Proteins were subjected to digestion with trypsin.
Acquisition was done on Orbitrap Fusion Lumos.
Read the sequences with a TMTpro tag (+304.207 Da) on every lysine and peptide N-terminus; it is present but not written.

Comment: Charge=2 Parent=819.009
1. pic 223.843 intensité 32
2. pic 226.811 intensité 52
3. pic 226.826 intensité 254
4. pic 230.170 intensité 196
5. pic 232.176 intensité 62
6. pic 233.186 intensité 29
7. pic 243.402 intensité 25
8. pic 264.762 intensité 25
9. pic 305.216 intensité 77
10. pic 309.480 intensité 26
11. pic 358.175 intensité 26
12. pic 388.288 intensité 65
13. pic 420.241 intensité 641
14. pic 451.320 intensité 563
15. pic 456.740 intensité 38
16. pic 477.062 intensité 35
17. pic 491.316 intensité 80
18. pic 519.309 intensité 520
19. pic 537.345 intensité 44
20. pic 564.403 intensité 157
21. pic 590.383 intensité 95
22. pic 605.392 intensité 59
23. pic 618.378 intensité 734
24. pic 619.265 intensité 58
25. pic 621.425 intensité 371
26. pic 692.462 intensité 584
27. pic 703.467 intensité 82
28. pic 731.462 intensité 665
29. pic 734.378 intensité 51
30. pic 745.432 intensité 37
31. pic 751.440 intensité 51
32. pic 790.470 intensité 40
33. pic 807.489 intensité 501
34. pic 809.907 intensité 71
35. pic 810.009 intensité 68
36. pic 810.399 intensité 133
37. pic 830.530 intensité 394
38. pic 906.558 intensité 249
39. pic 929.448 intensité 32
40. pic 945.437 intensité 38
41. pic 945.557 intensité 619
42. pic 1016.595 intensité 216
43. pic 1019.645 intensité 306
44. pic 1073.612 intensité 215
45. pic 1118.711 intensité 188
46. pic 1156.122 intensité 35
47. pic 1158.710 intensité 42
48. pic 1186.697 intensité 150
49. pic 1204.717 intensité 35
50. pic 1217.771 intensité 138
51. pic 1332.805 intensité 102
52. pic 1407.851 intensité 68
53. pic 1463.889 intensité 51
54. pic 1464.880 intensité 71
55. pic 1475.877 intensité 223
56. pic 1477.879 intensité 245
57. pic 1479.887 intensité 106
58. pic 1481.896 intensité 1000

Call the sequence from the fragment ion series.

Precursor m/z 819.009, charge 2+, neutral mass 1636.003 Da.

The y series is read from the C-terminus and starts from water plus a proton (19.018):
y1 451.320: +432.302 = K(+304.21)
y2 564.403: +113.083 = L/I
y3 621.425: +57.022 = G
y4 692.462: +71.037 = A
y5 807.489: +115.027 = D
y6 906.558: +99.069 = V
y7 1019.645: +113.087 = L/I
y8 1118.711: +99.066 = V
y9 1217.771: +99.060 = V
Difference between MH+ and the last y ion: 419.24 = D with the terminal +304.21

We read the b series from the N-terminus, starting from a proton (1.007):
b1 420.241: +419.234 = D with the terminal +304.21
b2 519.309: +99.068 = V
b3 618.378: +99.069 = V
b4 731.462: +113.084 = L/I
b5 830.530: +99.068 = V
b6 945.557: +115.027 = D
b7 1016.595: +71.038 = A
b8 1073.612: +57.017 = G
b9 1186.697: +113.085 = L/I
What is left from the last b ion to MH+ less water: 432.30 = K(+304.21)

The peptide that matches is DVVLVDAGLK, with a calculated mass of 1636.006 Da. Telling L from I takes more than these masses.

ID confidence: firm
Fragment matches: 305.22 [tag ion]; 420.24 [b1]; 451.32 [y1]; 491.32 [a2]; 519.31 [b2]; 564.40 [y2]; 590.38 [a3]; 618.38 [b3]; 621.43 [y3]; 692.46 [y4]; 703.47 [a4]; 731.46 [b4]; 790.47 [y5-17]; 807.49 [y5]; 810.01 [prec-18^2]; 830.53 [b5]; 906.56 [y6]; 945.56 [b6]; 1016.60 [b7]; 1019.65 [y7]; 1073.61 [b8]; 1118.71 [y8]; 1158.71 [a9]; 1186.70 [b9]; 1217.77 [y9]